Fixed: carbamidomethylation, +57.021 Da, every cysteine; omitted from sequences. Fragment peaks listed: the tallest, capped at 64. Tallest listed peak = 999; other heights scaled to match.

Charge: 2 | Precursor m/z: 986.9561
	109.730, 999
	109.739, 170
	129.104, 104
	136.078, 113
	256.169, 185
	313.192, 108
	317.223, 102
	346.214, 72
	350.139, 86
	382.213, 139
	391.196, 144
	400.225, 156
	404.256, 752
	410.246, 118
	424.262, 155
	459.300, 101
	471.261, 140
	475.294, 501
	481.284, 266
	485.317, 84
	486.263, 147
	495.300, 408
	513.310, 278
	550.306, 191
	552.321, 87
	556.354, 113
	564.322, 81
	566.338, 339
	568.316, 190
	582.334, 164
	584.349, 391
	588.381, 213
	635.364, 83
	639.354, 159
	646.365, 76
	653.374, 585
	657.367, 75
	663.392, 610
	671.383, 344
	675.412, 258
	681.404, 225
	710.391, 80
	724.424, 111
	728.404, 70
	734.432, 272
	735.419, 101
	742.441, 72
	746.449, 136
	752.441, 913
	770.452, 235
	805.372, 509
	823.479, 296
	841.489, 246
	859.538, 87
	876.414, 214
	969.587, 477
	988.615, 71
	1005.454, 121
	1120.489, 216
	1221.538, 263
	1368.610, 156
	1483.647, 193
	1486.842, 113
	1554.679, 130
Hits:
* VGVYADFTDEAPSETSER, 0.99
Modifications: none; Formula: C84H125N21O34; Monoisotopic mass: 1971.8698 Da; Precursor error: +14.1 ppm; Explained intensity: 16%; Cleavages seen: 10 of 17; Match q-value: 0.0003; Organism: Brochothrix thermosphacta; Order not shown by the fragments: V1-V3, P12-T15, S16-R18
Annotated peaks:
391.196 → y3
805.372 → y7
876.414 → y8
1005.454 → y9
1120.489 → y10
1221.538 → y11
1368.610 → y12
1483.647 → y13
1554.679 → y14
256.169 → b3
129.104 → a2
136.078 → imm. Y

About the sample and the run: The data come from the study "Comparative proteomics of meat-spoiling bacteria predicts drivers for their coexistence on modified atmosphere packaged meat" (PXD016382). Recorded for this sample: material: bacterial cells; medium: meat simulation medium; time: exponential growth phase. Protein digestion was performed with trypsin. Tandem mass spectra were obtained on Q Exactive HF-X by means of HCD fragmentation.